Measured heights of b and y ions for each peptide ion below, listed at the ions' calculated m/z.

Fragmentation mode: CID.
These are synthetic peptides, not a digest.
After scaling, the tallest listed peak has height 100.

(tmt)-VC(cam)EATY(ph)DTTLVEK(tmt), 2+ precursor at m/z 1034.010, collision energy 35
329.239:12 "b1"
376.276:34 "y1"
489.269:17 "b2"
505.318:44 "y2"
604.387:38 "y3"
618.312:51 "b3"
689.349:26 "b4"
717.471:24 "y4"
789.879:1 "y11++"
790.397:18 "b5"
818.518:16 "y5"
869.894:3 "y12++"
919.566:100 "y6"
1148.453:80 "b7"
1249.501:5 "b8"
1277.623:9 "y8"
1350.549:4 "b9"
1378.670:25 "y9"
1449.708:34 "y10"
1463.633:11 "b10"
1562.701:33 "b11"
1578.750:3 "y11"
1691.744:21 "b12"
1738.781:6 "y12"

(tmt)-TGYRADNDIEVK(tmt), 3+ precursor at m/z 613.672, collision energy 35
331.218:1 "b1"
354.206:4 "b4++"
359.239:1 "y4++"
376.276:11 "y1"
389.724:1 "b5++"
447.238:48 "b6++"
475.344:16 "y2"
504.259:5 "b7++"
551.303:4 "b3"
561.773:100 "b8++"
618.315:2 "b9++"
682.836:17 "b10++"
717.471:46 "y4"
732.370:4 "b11++"
754.899:5 "y11++"
832.498:11 "y5"
893.468:3 "b6"
946.541:19 "y6"
1122.538:3 "b8"
1132.605:1 "y8"
1364.664:1 "b10"

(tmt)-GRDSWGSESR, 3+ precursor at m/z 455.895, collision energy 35
175.119:4 "y1"
222.150:3 "b2++"
262.151:46 "y2"
279.664:14 "b3++"
287.192:1 "b1"
323.180:3 "b4++"
391.194:2 "y3"
416.219:2 "b5++"
444.730:4 "b6++"
478.226:3 "y4"
488.246:8 "b7++"
535.247:16 "y5"
552.767:100 "b8++"
558.320:3 "b3"
596.283:12 "b9++"
721.326:3 "y6"
808.358:5 "y7"

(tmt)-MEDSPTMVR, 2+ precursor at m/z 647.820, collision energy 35
361.211:6 "b1"
490.253:9 "b2"
603.328:5 "y5"
605.280:100 "b3"
690.360:98 "y6"
692.312:11 "b4"
805.387:8 "y7"
890.413:10 "b6"
934.430:7 "y8"
1021.453:10 "b7"
1120.522:10 "b8"

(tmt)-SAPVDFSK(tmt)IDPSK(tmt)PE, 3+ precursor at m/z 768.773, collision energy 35
317.202:5 "b1"
388.239:9 "b2"
584.361:4 "b4"
602.371:3 "y3"
645.877:15 "b8++"
686.416:1 "y8++"
689.403:4 "y4"
699.387:34 "b5"
702.419:14 "b9++"
729.932:2 "y9++"
759.932:97 "b10++"
786.456:100 "y5"
803.466:42 "y10++"
846.456:2 "b6"
851.974:3 "b12++"
860.980:4 "y11++"
901.483:5 "y6"
910.514:1 "y12++"
933.488:2 "b7"
959.040:16 "y13++"
994.559:5 "y14++"
1014.567:3 "y7"
1030.603:2 "b13++"
1290.746:2 "b8"
1518.857:3 "b10"